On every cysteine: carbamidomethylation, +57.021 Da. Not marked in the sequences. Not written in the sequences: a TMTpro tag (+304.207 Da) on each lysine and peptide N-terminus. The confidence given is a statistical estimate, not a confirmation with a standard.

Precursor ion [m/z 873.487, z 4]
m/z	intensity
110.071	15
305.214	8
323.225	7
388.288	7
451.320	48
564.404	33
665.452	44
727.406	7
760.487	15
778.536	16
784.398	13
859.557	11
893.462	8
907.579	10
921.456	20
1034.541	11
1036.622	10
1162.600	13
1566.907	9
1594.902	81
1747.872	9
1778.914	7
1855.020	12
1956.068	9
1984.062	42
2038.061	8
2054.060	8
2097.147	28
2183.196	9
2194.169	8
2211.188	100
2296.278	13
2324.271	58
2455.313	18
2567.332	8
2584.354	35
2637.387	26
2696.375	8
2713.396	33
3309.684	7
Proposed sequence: FMNSHLQKPYEINLMEELTLK [very high]
Mods: only the fixed ones; Protein: Probable ATP-dependent RNA helicase DDX6 (Ddx6, D3ZD73); Protein positions: 287-307; Measured neutral mass: 3489.919 Da; Residues whose order the peaks leave open: F1-S4, P9-Y10
Assigned peaks:
- H immonium, 110.071
- intact tag, 305.214
- y1, 451.320
- y2, 564.404
- y3, 665.452
- y4, 778.536
- b4, 784.398
- a5, 893.462
- y5, 907.579
- b5, 921.456
- b6, 1034.541
- y6, 1036.622
- b7, 1162.600
- a8, 1566.907
- b8, 1594.902
- b10, 1855.020
- a11, 1956.068
- b11, 1984.062
- b12, 2097.147
- a13, 2183.196
- b13-NH3, 2194.169
- b13, 2211.188
- a14, 2296.278
- b14, 2324.271
- b15, 2455.313
- b16-NH3, 2567.332
- b16, 2584.354
- b17-NH3, 2696.375
- b17, 2713.396

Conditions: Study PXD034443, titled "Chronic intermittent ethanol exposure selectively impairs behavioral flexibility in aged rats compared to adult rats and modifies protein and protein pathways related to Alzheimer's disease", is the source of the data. Taxon: Rattus norvegicus. Recorded for this sample: material: hippocampus; time: aged (70 weeks old at start); tmt mix: ethanol gavage and water gavage rats; fraction: 14. The digestion used trypsin. The instrument was Q Exactive HF.